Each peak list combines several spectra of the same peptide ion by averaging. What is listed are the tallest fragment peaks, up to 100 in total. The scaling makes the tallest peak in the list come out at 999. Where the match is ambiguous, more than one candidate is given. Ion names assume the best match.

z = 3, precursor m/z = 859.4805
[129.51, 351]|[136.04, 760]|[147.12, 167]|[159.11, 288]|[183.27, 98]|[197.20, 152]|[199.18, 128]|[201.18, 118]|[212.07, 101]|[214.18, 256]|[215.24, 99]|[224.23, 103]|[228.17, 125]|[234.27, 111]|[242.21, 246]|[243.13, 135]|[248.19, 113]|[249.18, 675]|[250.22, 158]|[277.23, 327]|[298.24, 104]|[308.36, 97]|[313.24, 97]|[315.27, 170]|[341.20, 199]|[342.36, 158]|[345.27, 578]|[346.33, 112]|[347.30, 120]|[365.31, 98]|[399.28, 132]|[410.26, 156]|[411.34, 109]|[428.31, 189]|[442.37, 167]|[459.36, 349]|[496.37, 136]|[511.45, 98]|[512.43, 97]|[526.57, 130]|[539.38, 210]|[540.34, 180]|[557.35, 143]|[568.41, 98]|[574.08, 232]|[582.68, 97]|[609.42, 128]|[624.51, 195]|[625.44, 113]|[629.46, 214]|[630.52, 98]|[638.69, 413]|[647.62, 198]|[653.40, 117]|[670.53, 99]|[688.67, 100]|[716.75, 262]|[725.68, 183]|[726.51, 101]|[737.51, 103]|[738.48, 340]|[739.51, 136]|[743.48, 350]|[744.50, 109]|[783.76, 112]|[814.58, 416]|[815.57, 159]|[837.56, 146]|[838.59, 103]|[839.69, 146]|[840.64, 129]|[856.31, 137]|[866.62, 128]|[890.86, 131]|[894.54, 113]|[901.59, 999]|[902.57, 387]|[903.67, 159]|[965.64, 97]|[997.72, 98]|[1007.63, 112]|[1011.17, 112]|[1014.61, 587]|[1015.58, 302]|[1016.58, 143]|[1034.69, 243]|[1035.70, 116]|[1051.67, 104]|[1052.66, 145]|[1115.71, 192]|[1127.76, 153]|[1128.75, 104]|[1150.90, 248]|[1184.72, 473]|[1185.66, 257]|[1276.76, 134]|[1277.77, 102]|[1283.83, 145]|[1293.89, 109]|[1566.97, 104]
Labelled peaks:
y9 901.59
y10 1014.61
y3 345.27
y12 1184.72
y8 814.58
y9 iso1 902.57
y7 743.48
y4 459.36
y10 iso1 1015.58
imm W 159.11
y12 iso1 1185.66
a2 214.18
b2 242.21
y6 629.46
b4-NH3 539.38
b11(2+) 647.62
b3 428.31
b13(2+) 725.68
y6(2+) 315.27
y1 147.12
y8 iso1 815.57
b3-H2O 410.26
y11 1127.76
y13 1283.83
b11-NH3 1276.76
b9(2+) 526.57
b5 653.40
y2 248.19
y20(2+) 1011.17
b11 1293.89
y7 iso1 744.50
y11 iso1 1128.75
b9 1051.67
b2-H2O 224.23
b11-NH3 iso1 1277.77
y6 iso1 630.52
b18-H2O(2+) 965.64
Matches:
#1 QLWKPPIGMLEVGILSANGLNPTK (prob. 0.99)
Calculated monoisotopic mass: 2575.4196 Da

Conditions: The biological material was derived from Zea mays. Fragmentation mode: HCD. The fragment scans are low resolution (about ±0.5 m/z).